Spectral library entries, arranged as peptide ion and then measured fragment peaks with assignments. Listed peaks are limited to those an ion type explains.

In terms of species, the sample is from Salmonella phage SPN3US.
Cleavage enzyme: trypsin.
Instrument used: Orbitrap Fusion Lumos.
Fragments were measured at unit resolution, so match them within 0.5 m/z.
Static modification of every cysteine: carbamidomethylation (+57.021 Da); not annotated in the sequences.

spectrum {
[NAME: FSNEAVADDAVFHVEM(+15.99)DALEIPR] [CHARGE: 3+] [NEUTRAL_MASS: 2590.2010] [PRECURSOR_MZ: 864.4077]
120.1|100 <immonium F>
235.1|31 <b2>
272.2|36 <y2>
331.2|22 <b3-H2O>
385.2|65 <y3>
549.1|22 <b5>
631.2|31 <b6-NH3>
698.4|38 <y6>
822.2|22 <y14 2+>
972.8|64 <y17 2+>
1022.2|28 <y18 2+>
1057.7|64 <y19 2+>
1089.5|34 <y9>
1090.5|24 <y9 13C>
1188.5|23 <y10>
}
Assignment confidence: 99%

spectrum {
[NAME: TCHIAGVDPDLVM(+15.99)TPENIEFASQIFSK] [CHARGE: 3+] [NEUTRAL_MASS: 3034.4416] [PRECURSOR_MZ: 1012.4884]
120.1|30 <immonium F>
129.0|29 <y1-H2O>
216.1|26 <y2-H2O>
234.2|44 <y2>
381.2|65 <y3>
399.1|91 <b3>
512.2|68 <b4>
555.2|28 <a5>
583.2|66 <b5>
590.3|31 <b11 2+>
622.3|25 <y5>
640.3|39 <b6>
709.4|69 <y6>
739.4|64 <b7>
755.2|35 <y13 2+>
780.4|31 <y7>
854.4|100 <b8>
855.4|30 <b8 13C>
927.5|46 <y8>
1038.4|25 <a10 or y9-H2O>
1056.5|48 <y9>
1057.4|30 <y9 13C>
1066.4|47 <b10>
1179.5|38 <b11>
}
Assignment confidence: 99%